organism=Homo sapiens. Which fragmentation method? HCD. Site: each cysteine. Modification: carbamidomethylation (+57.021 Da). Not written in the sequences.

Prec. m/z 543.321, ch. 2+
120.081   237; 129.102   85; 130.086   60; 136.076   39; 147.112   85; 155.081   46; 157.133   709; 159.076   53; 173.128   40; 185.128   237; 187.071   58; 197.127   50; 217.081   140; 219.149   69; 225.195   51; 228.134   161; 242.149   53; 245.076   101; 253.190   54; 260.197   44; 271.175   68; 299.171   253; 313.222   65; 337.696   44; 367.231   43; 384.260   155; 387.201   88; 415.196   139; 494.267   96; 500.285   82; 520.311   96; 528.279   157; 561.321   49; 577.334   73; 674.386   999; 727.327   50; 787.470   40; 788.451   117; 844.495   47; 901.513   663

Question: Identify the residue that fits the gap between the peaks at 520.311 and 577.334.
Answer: The spacing of 57.023 matches glycine (G), whose residue mass is 57.021.

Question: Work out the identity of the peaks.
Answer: y1 +K 147.112, y2 +I 260.197, y4 +PY 520.311, y5 +G 577.334, y6 +P 674.386, y6 2+ 337.696, y7 +L 787.470, y8 +G 844.495, y9 +G 901.513, b2 +AL 185.128, b3 +G 242.149, b4 +G 299.171, y1-H2O 129.102, y1-NH3 130.086, a2 157.133, a4 271.175, PG internal 155.081, LGG internal 228.134, PGPY internal 415.196, PGPYI internal 528.279, imm(Y) 136.076

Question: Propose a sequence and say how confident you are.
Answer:
1. ALGGLPGPYIK, probability 99%